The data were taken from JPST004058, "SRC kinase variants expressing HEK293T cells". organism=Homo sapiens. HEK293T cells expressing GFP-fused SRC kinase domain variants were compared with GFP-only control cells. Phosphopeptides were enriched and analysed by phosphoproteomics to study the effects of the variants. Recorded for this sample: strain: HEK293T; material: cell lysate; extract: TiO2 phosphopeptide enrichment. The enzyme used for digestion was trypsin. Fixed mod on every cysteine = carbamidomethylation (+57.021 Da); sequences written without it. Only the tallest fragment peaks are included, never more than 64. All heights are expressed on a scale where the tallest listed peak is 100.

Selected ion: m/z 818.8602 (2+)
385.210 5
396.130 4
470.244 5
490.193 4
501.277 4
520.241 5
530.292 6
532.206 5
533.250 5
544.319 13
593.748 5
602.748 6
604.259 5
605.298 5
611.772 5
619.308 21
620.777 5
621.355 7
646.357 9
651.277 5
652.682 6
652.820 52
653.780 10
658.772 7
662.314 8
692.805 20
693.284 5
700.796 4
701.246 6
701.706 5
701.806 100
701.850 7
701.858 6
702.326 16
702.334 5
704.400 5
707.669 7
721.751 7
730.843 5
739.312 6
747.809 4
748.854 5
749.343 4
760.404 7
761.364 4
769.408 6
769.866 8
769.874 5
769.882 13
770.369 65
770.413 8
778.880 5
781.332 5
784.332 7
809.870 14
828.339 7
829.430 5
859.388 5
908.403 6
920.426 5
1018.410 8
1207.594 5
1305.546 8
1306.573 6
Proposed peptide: AYPTSVCFS(ph)PDGKK
Posterior probability: 0.99
Modified residues: phosphorylation on S9 | Chemical formula: C69H106N17O25PS | Monoisotopic mass: 1635.7004 Da | Error: +3.3 ppm | Intensity explained: 44% | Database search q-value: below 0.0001
Interpreted peaks: {"y12(2+)": 701.806, "y12-H3PO4(2+)": 652.820, "b6": 619.308, "y12-H2O(2+)": 692.805, "y5": 544.319, "p-H3PO4(2+)": 769.866, "y8": 1018.410, "y11": 1305.546, "y7-H3PO4": 760.404, "y10(2+)": 602.748, "b8-H2O": 908.403, "y6-H2O": 693.284, "y10-H2O(2+)": 593.748, "b5": 520.241, "internal-PTSV": 385.210, "y11-H3PO4": 1207.594, "y8-H3PO4": 920.426}